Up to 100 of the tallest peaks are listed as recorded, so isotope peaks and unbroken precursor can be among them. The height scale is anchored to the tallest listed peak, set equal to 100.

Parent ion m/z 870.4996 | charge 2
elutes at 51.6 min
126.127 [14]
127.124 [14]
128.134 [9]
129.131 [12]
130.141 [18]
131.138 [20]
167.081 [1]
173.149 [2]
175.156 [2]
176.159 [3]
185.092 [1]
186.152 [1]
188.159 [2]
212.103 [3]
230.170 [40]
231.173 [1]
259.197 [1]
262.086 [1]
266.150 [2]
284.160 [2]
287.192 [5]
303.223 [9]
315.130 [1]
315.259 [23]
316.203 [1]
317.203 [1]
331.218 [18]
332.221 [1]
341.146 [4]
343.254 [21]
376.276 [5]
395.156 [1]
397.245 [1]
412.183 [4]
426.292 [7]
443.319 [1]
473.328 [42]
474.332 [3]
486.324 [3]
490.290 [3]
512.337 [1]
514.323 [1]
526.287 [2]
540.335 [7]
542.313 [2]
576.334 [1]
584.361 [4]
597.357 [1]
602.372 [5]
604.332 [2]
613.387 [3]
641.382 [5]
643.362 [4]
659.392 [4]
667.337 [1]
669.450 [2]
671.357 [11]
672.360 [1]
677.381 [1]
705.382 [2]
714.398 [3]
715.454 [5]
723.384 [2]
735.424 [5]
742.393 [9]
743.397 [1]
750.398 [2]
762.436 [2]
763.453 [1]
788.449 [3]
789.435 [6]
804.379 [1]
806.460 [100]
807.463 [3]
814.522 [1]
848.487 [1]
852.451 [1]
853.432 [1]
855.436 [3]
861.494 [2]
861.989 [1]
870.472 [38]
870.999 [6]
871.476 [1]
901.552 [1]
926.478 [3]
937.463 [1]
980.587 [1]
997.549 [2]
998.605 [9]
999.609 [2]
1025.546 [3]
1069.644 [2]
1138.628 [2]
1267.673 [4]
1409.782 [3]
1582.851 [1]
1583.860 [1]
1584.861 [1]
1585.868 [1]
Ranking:
* [TMT6plex]-TPNEAPSVLEPK[TMT6plex] (secure)
Molecular formula: C72[13C]8H132N16[15N]2O24; Calculated mass: 1738.9871 Da; Error: -1.4 ppm; Intensity explained: 50%; Bonds covered: 10 of 11; Protein: Arginine/serine-rich protein PNISR (Pnisr, A2AJT4); Position in protein: 485-496; Protein's organism: Mus musculus; Neutral mass: 1738.985 Da
Labelled peaks:
126.127  tag reporter
127.124  tag reporter
128.134  tag reporter
129.131  tag reporter
130.141  tag reporter
131.138  tag reporter
230.170  intact tag
231.173  intact tag isotope
266.150  internal PSV-H2O
284.160  internal PSV
303.223  a1
315.130  internal NEA
331.218  b1
332.221  b1 isotope
341.146  internal PNE
376.276  y1
397.245  internal PSVL
412.183  internal PNEA
473.328  y2
474.332  y2 isotope
514.323  a3
526.287  internal PSVLE
542.313  b3
584.361  y3-H2O
602.372  y3
643.362  a4
671.357  b4
672.360  b4 isotope
714.398  a5
715.454  y4
742.393  b5
743.397  b5 isotope
814.522  y5
861.494  p-H2O²⁺
861.989  p-H2O²⁺ isotope
901.552  y6
926.478  b7
997.549  a8
998.605  y7
999.609  y7 isotope
1025.546  b8
1069.644  y8
1138.628  b9
1267.673  b10
1409.782  y11

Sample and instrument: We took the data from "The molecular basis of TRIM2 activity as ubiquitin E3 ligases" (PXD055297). The study covers Homo sapiens and Mus musculus. Sample conditions: method: TMT isobaric labelling, high pH reversed-phase fractionation, nanoLC-MS/MS DDA; fraction: fraction 10. Digested with trypsin. MS2 fragmentation method: HCD.